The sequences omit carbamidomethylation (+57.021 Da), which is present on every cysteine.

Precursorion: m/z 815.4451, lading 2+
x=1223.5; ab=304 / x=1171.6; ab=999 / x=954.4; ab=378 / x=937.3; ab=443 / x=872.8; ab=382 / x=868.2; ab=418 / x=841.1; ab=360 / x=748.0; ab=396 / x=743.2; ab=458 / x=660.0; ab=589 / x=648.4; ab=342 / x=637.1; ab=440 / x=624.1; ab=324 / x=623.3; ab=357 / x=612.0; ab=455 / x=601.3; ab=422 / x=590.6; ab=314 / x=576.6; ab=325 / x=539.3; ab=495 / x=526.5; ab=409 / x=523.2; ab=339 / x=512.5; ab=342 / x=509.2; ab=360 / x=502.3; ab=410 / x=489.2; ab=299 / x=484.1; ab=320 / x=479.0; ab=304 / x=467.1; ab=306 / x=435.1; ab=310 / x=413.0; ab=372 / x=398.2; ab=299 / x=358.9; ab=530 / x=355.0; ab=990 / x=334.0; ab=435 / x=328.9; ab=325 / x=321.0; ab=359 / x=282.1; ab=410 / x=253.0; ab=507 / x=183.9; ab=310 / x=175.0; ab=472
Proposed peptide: ANPLAQVLSVAMM(+15.99)LR
Confidence: moderate, 65%
Could also be: ANPLAQVLSVAM(+15.99)MLR (very low, 25%)
Same sequence; the site is what is uncertain.
Protein match: 3-isopropylmalate dehydrogenase (leuB, Q10WI3)
Position in protein: 294-308
Taxon: Trichodesmium erythraeum
Precursor neutral mass: 1628.876 Da
What each peak is (best match): [(175.0, "y1"), (435.1, "y3"), (637.1, "y5"), (467.1, "b5")]

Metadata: Species of origin: Trichodesmium erythraeum IMS101. Experimental condition: strain: IMS101. Proteins were proteolysed with trypsin. Instrument of acquisition: Orbitrap Fusion. Expect fragment mass errors of up to 0.5 m/z.